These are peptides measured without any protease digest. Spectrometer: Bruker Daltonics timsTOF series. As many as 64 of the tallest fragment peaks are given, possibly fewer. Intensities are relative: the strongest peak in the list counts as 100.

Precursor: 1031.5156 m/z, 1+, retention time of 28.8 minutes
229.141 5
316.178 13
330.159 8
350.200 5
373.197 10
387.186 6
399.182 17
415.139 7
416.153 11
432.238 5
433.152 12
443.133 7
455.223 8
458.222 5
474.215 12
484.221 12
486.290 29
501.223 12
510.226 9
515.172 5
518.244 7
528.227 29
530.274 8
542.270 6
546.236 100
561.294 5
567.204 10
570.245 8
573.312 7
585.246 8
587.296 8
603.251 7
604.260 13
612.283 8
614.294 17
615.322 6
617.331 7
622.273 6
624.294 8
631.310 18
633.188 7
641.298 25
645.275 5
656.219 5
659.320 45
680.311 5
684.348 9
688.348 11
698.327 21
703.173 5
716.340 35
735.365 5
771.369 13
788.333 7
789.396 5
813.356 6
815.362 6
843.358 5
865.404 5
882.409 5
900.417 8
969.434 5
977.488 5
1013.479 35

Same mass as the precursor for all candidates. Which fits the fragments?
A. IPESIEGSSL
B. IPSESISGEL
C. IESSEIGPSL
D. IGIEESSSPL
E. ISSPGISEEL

Pick C, IESSEIGPSL.

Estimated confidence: secure, 99%
What each peak is:
y3 316.18
b3 330.16
y4 373.20
int. SEIG 387.19
int. ESSE 433.15
y5 486.29
a5 518.24
b5-H2O 528.23
b5 546.24
y6 615.32
b6-H2O 641.30
b6 659.32
y7-H2O 684.35
a7 688.35
b7-H2O 698.33
b7 716.34
y8-H2O 771.37
y8 789.40
b9-H2O 882.41
b9 900.42
p-H2O 1013.48